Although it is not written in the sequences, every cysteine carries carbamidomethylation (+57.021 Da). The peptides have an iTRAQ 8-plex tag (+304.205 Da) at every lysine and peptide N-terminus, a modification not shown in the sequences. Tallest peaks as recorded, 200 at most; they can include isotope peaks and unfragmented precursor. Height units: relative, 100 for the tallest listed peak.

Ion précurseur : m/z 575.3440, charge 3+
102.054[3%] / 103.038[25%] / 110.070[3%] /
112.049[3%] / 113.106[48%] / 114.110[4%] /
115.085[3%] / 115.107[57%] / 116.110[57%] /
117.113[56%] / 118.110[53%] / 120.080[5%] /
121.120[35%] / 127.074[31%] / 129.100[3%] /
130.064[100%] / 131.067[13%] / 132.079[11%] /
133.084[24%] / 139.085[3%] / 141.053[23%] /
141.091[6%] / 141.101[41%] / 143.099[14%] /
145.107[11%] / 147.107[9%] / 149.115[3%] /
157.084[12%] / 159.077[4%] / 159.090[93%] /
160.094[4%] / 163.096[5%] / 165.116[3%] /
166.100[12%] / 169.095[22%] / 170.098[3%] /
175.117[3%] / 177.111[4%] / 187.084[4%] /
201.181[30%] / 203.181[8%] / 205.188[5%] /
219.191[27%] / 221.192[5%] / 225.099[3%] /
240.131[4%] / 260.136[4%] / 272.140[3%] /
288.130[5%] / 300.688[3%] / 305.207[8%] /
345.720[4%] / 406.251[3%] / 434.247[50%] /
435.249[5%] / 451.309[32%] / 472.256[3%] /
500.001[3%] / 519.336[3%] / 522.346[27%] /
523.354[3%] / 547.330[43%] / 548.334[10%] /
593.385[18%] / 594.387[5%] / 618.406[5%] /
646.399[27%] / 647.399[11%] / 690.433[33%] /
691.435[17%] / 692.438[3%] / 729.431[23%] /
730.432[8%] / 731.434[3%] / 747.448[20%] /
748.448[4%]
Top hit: ELVTWTPAAK (confidence 99%)
Explained intensity: 67%; Bond coverage: 8 of 9; Protein match: Nucleoside diphosphate kinase (awd, P08879); Location: 139-148; Precursor neutral mass: 1723.010 Da
Peak identities:
* 102.054 = immonium E
* 113.106 = tag reporter
* 114.110 = tag reporter
* 115.107 = tag reporter
* 116.110 = tag reporter
* 117.113 = tag reporter
* 118.110 = tag reporter
* 121.120 = tag reporter
* 141.101 = internal-PA-CO
* 159.090 = immonium W
* 160.094 = immonium W 13C
* 169.095 = internal-PA
* 170.098 = internal-PA 13C
* 240.131 = internal-PAA
* 260.136 = internal-TW-CO
* 288.130 = internal-TW
* 305.207 = cleaved tag
* 345.720 = y4²⁺
* 406.251 = a1
* 434.247 = b1
* 435.249 = b1 13C
* 451.309 = y1
* 519.336 = a2
* 522.346 = y2
* 523.354 = y2 13C
* 547.330 = b2
* 548.334 = b2 13C
* 593.385 = y3
* 594.387 = y3 13C
* 618.406 = a3
* 646.399 = b3
* 647.399 = b3 13C
* 690.433 = y4
* 691.435 = y4 13C
* 692.438 = y4 13C2
* 729.431 = b4-H2O
* 730.432 = b4-H2O 13C
* 731.434 = b4-H2O 13C2
* 747.448 = b4
* 748.448 = b4 13C

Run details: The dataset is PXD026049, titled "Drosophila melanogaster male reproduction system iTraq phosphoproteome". Sample organism: Drosophila melanogaster. Protein digestion was performed with trypsin. Fragment spectra were generated by HCD and measured on Q Exactive HF.